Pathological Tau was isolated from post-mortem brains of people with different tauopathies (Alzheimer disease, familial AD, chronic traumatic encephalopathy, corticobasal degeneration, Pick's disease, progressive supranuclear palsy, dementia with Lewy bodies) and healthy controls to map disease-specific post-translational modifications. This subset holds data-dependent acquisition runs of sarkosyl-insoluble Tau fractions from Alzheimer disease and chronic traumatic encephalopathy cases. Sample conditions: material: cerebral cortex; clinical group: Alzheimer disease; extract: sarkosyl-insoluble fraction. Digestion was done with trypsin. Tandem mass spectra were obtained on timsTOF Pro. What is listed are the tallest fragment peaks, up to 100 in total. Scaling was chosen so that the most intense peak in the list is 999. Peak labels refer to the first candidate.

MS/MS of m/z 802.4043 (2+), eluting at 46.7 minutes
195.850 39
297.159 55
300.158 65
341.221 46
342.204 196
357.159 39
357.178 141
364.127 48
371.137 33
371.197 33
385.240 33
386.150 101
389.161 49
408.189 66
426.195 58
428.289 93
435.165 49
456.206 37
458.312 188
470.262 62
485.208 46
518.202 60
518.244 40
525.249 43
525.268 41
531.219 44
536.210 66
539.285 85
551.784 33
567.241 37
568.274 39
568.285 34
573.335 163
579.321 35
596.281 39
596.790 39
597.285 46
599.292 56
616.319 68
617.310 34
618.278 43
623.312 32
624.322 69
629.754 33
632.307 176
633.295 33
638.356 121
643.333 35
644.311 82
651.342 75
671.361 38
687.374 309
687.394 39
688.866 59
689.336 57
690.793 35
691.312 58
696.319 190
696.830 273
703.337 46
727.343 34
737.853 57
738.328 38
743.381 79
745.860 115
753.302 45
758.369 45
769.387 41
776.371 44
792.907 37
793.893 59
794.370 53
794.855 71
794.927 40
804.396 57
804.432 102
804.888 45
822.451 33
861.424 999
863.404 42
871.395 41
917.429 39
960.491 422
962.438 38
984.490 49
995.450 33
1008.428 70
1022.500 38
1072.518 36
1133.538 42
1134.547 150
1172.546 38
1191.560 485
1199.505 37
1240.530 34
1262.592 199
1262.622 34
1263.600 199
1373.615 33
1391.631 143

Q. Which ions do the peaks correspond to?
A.
458.312 → y4
573.335 → y5
687.374 → y6
861.424 → y7
960.491 → y8
1134.547 → y9
1191.560 → y10
596.281 → y10²⁺
1262.592 → y11
1391.631 → y12
696.319 → y12²⁺
745.860 → y13²⁺
342.204 → b3
470.262 → b5
644.311 → b6
743.381 → b7
917.429 → b8
1373.615 → y12-H2O
1199.505 → b11-H2O
793.893 → precursor-NH3²⁺
300.158 → int(VEA)
357.178 → int(VEAG)
1263.600 → y11 isotope

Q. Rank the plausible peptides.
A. IVEAGC(+71.04)VC(+71.04)NDAVIR (very high)

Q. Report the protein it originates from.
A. Calcium-transporting ATPase type 2C member 1 (ATP2C1, P98194), residues 404 to 417.

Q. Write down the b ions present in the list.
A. b3, b5, b6, b7 and b8.

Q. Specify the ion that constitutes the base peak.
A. m/z 861.424 is y7: the last 7 residues (CNDAVIR), charge 1+.

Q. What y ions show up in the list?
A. y4, y5, y6, y7, y8, y9, y10, y11, y12 and y13.